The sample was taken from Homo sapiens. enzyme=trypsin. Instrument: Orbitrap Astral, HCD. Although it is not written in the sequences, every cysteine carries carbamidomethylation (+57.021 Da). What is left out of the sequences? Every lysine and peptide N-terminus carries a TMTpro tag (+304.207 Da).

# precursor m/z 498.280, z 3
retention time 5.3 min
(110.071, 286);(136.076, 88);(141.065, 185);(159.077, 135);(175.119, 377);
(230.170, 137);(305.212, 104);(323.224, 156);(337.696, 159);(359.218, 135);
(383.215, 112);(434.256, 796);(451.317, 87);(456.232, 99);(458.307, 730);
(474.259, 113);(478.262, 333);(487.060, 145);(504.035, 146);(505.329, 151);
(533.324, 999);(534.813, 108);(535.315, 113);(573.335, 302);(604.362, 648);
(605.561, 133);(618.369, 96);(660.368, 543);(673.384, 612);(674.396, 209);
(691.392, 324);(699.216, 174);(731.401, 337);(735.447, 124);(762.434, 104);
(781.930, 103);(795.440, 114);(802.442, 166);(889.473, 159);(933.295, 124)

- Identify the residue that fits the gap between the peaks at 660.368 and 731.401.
  Delta = 71.033; match: alanine (A) (residue mass 71.037).

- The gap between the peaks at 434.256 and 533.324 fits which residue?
  The gap amounts to 99.068; the matching residue is valine (V) at residue mass 99.068.

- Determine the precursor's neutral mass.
  The expression (m/z − 1.00728) × 3 evaluates to 1491.818 Da.

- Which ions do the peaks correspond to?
  y(1) +R (175.119) | y(4) +GLL (458.307) | y(5) +D (573.335) | y(6) +S (660.368) | y(7) +A (731.401) | y(8) +A (802.442) | y(9) +S (889.473) | b(1) +E (434.256) | b(2) +V (533.324) | b(3) +A (604.362) | b(4) +S (691.392) | b(5) +A (762.434) | b(4)-H2O (673.384) | a(2) (505.329) | AS-H2O internal (141.065) | AS internal (159.077) | whole tag (305.212)

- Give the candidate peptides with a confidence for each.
  EVASAASDGLLR
Match confidence: 99%